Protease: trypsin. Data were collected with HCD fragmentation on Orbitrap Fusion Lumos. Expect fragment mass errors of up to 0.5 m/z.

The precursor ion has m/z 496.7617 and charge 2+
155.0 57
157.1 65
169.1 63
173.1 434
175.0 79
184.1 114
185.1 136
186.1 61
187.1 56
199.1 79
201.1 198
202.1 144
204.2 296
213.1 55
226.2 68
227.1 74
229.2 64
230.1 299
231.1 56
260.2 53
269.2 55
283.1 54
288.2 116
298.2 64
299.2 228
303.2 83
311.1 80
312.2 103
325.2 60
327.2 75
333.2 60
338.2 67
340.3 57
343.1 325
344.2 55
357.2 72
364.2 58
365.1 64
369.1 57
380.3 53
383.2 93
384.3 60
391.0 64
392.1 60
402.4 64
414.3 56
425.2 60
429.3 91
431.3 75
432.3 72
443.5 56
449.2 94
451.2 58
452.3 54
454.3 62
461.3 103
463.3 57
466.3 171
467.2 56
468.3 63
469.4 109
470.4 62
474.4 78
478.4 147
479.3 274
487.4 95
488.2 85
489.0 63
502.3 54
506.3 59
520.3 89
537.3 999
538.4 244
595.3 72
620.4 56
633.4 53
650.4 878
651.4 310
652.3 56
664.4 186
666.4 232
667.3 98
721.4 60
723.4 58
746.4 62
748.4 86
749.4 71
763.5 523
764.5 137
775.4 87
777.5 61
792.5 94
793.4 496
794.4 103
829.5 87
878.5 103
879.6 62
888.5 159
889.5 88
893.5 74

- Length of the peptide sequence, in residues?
  Number of residues: 8.

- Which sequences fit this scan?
  NDLLAQYR, probability 99%

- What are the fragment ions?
  y2: 338.2
y3: 466.3
y4: 537.3
y5: 650.4
y6: 763.5
y7: 878.5
b2: 230.1
b3: 343.1
y1-H2O: 157.1
y4-NH3: 520.3
y6-NH3: 746.4
b2-NH3: 213.1
b3-H2O: 325.2
y3 M+1: 467.2
y4 M+1: 538.4
y5 M+1: 651.4
y6 M+1: 764.5
y7 M+1: 879.6

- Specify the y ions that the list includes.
  y2, y3, y4, y5, y6 and y7.

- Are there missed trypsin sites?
  Zero.

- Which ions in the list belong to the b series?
  b2 and b3.